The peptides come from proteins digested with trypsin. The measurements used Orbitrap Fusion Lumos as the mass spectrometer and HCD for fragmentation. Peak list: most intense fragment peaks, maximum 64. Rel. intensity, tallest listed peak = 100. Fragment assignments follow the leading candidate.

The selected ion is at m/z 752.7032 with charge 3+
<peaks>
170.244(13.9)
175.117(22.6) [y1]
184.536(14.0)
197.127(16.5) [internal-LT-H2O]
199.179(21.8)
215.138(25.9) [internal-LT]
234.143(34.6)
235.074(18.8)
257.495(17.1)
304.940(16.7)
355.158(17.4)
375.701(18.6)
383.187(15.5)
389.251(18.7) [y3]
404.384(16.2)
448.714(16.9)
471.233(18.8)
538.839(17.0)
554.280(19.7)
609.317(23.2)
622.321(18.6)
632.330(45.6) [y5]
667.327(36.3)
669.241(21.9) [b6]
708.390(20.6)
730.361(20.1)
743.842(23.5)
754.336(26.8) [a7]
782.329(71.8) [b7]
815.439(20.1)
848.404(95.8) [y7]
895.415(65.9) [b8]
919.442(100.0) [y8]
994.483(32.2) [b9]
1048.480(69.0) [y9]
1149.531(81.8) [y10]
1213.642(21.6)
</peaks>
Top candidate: YGGDEFIIVLTEASENETLR
Probability correct: 0.99
Share of listed intensity explained: 60% | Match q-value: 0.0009 | Order not shown by the fragments: Y1-F6, S14-E15, N16-E17, T18-L19